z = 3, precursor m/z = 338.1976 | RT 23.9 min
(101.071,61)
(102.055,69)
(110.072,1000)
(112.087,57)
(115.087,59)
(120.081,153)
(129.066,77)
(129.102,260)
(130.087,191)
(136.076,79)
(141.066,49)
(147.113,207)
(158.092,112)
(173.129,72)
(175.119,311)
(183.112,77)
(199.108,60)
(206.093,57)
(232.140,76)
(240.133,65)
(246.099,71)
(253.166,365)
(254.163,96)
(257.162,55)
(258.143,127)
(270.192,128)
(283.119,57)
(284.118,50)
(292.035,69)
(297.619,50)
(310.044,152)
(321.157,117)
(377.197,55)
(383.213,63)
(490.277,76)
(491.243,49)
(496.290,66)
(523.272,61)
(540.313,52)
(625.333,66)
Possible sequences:
* LRPEELQK | 99%
Molecular formula: C44H77N13O14
Monoisotopic mass: 1011.5713 Da
Error: -0.3 ppm
Explained intensity: 41%
Cleavages seen: 4 of 7
Residues the ladder does not order: L1-R2, P3-E4, L6-Q7
Assigned peaks: 147.113 (y(1)), 270.192 (b(2)), 496.290 (b(4)), 625.333 (b(5)), 129.102 (y(1)-H2O), 130.087 (y(1)-NH3), 257.162 (y(2)-H2O), 258.143 (y(2)-NH3), 253.166 (b(2)-NH3), 175.119 (b(3)-H2O 2+), 240.133 (b(4)-NH3 2+), 101.071 (imm(Q)), 102.055 (imm(E)), 112.087 (imm(R-NH3))

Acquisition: The sample was digested using trypsin. MS instrument: Q Exactive HF | fragmentation: HCD.